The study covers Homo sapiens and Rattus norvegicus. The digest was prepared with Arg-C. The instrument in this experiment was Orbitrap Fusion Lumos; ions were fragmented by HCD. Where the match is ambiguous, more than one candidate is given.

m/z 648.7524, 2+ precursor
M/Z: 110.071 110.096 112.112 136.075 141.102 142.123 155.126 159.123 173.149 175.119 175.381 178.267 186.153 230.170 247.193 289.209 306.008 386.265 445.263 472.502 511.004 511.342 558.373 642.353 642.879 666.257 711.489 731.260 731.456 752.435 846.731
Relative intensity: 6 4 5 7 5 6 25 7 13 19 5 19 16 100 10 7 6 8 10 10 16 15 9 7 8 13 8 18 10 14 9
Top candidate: unknown